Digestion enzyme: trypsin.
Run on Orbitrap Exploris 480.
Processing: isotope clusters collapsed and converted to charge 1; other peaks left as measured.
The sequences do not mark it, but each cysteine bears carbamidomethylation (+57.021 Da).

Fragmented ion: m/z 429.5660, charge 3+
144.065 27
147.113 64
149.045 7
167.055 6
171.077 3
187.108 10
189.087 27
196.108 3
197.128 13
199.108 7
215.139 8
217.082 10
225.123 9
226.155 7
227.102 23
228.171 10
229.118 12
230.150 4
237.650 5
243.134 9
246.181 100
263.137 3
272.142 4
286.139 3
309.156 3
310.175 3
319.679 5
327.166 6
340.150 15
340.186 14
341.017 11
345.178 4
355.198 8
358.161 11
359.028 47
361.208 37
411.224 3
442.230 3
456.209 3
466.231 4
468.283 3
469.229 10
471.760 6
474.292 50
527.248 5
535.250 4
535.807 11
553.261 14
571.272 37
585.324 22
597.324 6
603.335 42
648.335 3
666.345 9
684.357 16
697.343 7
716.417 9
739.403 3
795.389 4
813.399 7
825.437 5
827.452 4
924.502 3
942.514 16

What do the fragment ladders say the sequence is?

The precursor, m/z 429.5660 with charge state 3+, has neutral mass 1285.676 Da.

y series, C-terminal residue first, counted from water plus a proton (19.018):
y1 147.113: +128.095 = K
y2 246.181: +99.068 = V
y3 361.208: +115.027 = D
y4 474.292: +113.084 = L/I
y5 603.335: +129.043 = E
y6 716.417: +113.082 = L/I
y8 942.514: +226.097 = tentatively E + P, order unknown
From the last y ion to the whole peptide (MH+): 344.17 = a stretch that the mass alone does not identify

We read the b series from the N-terminus, starting from a proton (1.007):
b2 217.082: +216.075 = tentatively D + T, or E + S, order unknown
b3 345.178: +128.096 = K
b4 442.230: +97.052 = P
b5 571.272: +129.042 = E
b6 684.357: +113.085 = L/I
b7 813.399: +129.042 = E

Putting the steps together: (216.075 Da)KPELELDVK. This is not a full sequence. L is written for L/I.

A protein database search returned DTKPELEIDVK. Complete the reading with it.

216.075 = DT (calculated 216.075)
Whole peptide: calculated 1285.677 Da, measured 1285.676.

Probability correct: 99%
Marked peaks:
147.113,y1+
189.087,a2+
199.108,int(PE-CO)
215.139,int(EL-CO)
217.082,b2+
225.123,int(EL-H2O)
226.155,int(KP)
227.102,int(PE)
228.171,y2-H2O+
229.118,int(ID)
230.150,int(TK)
237.650,y4++
243.134,int(EL)
246.181,y2+
286.139,b5++
327.166,b3-H2O+
340.150,int(EID-H2O)
340.186,int(PEL)
345.178,b3+
355.198,int(KPE)
358.161,int(EID)
361.208,y3+
442.230,b4+
468.283,int(KPEL)
469.229,int(PELE)
471.760,y8++
474.292,y4+
535.807,y9++
553.261,b5-H2O+
571.272,b5+
585.324,y5-H2O+
603.335,y5+
666.345,b6-H2O+
684.357,b6+
697.343,int(PELEID)
716.417,y6+
795.389,b7-H2O+
813.399,b7+
827.452,y7-H2O+
924.502,y8-H2O+
942.514,y8+